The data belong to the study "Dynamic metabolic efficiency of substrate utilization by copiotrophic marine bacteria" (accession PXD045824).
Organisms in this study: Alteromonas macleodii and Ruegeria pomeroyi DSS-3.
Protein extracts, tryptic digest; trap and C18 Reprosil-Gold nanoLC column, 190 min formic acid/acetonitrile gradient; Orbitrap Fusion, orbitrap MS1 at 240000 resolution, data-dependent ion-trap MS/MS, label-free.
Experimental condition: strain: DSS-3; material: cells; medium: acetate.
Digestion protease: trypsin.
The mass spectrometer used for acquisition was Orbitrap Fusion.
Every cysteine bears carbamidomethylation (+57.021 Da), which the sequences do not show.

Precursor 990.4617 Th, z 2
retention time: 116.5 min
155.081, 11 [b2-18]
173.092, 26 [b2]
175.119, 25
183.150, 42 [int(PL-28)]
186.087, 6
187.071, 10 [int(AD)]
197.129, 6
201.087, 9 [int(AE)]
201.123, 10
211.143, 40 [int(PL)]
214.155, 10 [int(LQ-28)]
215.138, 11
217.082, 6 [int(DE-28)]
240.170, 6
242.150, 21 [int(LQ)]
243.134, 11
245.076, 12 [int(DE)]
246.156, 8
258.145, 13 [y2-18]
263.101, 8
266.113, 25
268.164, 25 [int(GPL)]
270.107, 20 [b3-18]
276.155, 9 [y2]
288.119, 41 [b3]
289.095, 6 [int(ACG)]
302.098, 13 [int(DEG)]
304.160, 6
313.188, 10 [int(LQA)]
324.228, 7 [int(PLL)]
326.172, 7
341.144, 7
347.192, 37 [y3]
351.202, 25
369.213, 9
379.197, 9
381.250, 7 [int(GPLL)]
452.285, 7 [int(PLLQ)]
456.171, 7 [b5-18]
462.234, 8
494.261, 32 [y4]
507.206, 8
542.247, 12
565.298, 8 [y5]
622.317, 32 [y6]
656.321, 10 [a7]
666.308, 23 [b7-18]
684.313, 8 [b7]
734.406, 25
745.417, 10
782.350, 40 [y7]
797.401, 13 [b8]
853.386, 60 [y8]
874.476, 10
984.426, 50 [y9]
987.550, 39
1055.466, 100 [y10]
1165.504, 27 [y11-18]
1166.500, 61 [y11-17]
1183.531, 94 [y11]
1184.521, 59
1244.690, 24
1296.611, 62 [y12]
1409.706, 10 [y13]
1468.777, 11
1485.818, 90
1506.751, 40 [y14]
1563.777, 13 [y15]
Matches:
1. TADEGPLLQAMACGAFAEK: 0.99
Mods: only the fixed ones
Elemental formula: C84H134N22O29S2
Calculated mass: 1978.9128 Da
Precursor error: -2.0 ppm
Bonds covered: 16 of 18
Precursor neutral mass: 1978.909 Da
Order not shown by the fragments: T1-A2, E18-K19